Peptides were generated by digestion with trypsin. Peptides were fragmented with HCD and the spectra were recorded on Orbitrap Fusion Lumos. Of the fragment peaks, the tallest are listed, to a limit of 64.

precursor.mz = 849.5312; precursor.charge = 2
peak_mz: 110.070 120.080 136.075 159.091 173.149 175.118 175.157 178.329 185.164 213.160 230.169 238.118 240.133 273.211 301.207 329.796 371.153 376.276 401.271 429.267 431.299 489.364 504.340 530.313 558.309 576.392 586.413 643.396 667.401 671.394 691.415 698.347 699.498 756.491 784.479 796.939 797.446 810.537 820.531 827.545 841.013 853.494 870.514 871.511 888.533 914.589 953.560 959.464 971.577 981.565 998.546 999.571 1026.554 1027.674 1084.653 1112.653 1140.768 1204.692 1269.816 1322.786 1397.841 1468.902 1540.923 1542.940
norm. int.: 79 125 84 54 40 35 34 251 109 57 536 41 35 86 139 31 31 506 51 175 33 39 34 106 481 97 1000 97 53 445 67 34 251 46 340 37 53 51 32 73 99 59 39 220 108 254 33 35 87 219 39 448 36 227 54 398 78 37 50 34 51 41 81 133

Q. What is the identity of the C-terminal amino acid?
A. Lysine, i.e. K.

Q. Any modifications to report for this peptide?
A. Yes. Modification list: a TMT 6/10/11-plex tag on the N-terminus and a TMT 6/10/11-plex tag on K11.

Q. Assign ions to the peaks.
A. 376.276 is y1 +K[TMT6plex]; 489.364 is y2 +I; 586.413 is y3 +P; 699.498 is y4 +L; 914.589 is y6 +SQ; 1027.674 is y7 +L; 1140.768 is y8 +I; 301.207 is b1 +[TMT6plex]-A; 429.267 is b2 +Q; 558.309 is b3 +E; 671.394 is b4 +I; 784.479 is b5 +L; 871.511 is b6 +S; 999.571 is b7 +Q; 1112.653 is b8 +L; 1322.786 is b10 +PI; 810.537 is y5-NH3; 853.494 is b6-H2O; 981.565 is b7-H2O; 273.211 is a1; 401.271 is a2; 530.313 is a3; 643.396 is a4; 971.577 is a7; 1084.653 is a8; 841.013 is precursor-NH3++; 230.169 is tag ion

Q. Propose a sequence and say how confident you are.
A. [TMT6plex]-AQEILSQLPIK[TMT6plex] [0.99]

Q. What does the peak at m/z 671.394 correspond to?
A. It is b4 at m/z 671.394: the first 4 residues (AQEI), charge 1+.

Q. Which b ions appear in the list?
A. b1, b2, b3, b4, b5, b6, b7, b8 and b10.

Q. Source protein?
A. Glutaredoxin-1 (GLRX, P35754), residues 29 to 39.